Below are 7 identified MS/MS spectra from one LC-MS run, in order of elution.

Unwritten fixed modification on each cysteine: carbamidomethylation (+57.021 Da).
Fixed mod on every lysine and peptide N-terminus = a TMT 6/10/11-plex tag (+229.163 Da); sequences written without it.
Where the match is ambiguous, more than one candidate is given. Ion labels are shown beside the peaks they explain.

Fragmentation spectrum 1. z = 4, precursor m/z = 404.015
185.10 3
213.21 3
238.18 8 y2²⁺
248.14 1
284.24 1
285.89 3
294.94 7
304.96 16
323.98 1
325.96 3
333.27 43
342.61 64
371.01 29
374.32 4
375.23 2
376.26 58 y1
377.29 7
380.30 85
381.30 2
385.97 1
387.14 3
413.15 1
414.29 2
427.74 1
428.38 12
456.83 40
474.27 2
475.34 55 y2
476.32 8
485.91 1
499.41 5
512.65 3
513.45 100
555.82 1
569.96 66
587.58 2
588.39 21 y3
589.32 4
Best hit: FVLHAVQLVK at M+1
Confidence: probable

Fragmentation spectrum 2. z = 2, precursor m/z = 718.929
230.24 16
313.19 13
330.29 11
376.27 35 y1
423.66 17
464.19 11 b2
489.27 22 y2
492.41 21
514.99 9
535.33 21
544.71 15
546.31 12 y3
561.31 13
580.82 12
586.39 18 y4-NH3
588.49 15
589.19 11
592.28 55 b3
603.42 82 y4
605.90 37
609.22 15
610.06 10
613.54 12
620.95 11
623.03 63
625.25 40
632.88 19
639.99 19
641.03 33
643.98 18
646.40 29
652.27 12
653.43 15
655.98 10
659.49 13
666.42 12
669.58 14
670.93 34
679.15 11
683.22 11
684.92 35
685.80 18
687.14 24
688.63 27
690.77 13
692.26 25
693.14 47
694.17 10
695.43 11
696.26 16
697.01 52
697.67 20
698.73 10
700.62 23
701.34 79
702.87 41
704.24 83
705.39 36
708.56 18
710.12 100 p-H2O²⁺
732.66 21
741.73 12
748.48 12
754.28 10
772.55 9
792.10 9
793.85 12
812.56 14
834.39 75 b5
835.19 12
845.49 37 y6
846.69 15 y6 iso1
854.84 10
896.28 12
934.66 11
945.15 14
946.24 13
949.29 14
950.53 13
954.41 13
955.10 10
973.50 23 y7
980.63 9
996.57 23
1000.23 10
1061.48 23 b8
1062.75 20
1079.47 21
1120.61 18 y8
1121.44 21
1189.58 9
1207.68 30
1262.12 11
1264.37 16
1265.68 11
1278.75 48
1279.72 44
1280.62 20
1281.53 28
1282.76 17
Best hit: SFQLEGGLK
Confidence: confident

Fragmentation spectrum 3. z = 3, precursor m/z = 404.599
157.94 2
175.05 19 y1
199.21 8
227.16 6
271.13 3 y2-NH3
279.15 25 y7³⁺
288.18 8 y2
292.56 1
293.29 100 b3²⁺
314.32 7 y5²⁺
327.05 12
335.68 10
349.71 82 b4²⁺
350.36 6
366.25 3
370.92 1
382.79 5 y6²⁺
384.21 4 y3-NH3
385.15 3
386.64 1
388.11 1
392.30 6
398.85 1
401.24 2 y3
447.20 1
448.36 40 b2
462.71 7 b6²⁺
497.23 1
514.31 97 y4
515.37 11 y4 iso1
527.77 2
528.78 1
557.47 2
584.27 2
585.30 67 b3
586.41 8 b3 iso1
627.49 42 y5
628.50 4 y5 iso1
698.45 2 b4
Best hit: FAHLLILR
Confidence: confident

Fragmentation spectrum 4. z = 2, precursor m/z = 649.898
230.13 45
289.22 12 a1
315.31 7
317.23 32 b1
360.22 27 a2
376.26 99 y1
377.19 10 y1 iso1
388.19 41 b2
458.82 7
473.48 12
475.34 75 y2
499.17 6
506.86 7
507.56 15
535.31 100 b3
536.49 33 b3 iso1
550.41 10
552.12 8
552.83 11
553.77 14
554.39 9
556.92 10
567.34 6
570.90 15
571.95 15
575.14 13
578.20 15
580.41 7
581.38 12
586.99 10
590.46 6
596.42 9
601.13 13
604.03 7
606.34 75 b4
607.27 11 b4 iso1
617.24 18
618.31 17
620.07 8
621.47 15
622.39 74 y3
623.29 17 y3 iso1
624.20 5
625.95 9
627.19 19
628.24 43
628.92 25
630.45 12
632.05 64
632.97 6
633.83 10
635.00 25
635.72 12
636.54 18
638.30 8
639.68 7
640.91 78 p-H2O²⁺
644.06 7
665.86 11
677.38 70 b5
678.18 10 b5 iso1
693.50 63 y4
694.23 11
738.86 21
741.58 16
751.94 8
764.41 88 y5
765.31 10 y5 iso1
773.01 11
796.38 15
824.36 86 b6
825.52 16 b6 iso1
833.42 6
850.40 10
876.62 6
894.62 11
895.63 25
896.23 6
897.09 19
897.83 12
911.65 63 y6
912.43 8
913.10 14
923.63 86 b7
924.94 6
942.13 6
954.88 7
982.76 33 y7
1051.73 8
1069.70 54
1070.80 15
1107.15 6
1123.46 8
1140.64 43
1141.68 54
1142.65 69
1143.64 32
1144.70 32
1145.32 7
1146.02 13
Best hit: SAFAAFVK
Confidence: confident

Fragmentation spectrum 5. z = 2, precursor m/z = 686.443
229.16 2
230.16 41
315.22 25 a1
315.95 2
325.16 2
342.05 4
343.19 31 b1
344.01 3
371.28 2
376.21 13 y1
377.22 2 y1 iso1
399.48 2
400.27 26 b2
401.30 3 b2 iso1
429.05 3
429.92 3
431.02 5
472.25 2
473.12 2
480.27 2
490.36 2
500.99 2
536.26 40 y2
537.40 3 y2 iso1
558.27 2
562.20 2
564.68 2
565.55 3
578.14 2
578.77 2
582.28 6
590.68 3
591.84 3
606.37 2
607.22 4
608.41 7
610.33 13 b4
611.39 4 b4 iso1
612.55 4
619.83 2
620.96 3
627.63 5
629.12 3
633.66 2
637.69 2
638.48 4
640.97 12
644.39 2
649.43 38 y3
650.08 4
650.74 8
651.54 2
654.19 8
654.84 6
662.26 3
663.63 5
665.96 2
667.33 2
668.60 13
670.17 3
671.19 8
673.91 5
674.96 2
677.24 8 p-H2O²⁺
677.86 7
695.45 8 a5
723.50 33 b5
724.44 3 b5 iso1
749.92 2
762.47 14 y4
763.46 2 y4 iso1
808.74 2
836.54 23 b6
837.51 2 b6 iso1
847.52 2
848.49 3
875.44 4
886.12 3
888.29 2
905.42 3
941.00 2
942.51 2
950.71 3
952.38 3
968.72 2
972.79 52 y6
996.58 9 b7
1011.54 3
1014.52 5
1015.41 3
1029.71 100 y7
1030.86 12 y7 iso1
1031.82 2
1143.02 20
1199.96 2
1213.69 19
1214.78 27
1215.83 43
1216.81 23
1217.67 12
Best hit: IGPLIICK
Confidence: confident

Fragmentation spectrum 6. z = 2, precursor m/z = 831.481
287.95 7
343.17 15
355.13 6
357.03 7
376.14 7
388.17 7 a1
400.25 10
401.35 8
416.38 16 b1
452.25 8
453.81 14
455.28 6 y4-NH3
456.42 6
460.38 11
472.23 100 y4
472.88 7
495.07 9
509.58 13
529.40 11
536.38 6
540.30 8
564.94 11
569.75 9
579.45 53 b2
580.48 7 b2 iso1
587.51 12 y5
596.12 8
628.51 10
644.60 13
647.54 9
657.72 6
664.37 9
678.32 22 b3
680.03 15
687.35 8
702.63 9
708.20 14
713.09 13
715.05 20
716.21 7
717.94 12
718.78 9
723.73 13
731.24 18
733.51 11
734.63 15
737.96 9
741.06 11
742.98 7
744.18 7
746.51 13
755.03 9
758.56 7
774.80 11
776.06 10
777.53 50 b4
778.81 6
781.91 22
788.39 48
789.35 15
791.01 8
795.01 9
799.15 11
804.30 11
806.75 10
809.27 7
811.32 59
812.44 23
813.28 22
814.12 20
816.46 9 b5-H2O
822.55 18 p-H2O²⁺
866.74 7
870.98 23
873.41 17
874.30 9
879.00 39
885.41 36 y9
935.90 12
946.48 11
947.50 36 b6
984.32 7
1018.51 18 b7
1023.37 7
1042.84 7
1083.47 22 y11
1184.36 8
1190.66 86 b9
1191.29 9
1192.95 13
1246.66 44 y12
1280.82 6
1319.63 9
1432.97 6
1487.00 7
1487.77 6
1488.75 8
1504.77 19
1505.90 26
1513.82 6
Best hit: WYVVGLAGN[+0.9840]AILR
Confidence: confident

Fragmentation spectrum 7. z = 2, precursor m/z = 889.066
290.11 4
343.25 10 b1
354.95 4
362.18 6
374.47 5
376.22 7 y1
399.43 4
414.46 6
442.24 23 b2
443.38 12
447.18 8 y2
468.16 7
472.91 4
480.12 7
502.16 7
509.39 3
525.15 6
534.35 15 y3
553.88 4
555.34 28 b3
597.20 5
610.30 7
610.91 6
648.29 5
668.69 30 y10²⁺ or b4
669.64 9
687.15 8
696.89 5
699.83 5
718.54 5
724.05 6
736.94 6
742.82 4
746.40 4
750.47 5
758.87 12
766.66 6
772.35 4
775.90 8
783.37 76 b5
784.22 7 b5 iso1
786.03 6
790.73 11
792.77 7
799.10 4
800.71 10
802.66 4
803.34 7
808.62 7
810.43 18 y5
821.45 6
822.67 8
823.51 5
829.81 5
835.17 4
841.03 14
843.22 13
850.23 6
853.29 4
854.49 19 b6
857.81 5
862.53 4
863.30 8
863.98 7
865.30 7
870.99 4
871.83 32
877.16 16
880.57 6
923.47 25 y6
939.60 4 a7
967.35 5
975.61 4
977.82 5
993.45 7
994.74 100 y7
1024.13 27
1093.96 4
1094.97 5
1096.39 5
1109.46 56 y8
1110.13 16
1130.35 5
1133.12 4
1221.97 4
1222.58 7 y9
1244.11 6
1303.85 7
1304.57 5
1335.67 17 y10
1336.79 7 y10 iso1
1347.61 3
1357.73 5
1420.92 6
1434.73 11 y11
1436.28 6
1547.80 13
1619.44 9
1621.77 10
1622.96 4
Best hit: LVLLN[+0.9840]AIYLSAK
Confidence: confident

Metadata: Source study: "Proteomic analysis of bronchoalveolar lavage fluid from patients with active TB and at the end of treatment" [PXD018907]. Sample species: Homo sapiens. Sample details: material: bronchoalveolar lavage fluid supernatant; mixed groups: active TB pretreatment and end of treatment in one TMT set; extract: albumin and IgG depleted, C18 StageTip fractionated peptides; fraction: fraction 10. Peptides were generated by digestion with trypsin. The measurements used Orbitrap Fusion Lumos as the mass spectrometer and CID for fragmentation. MS2 resolution: low (0.5 m/z tolerance).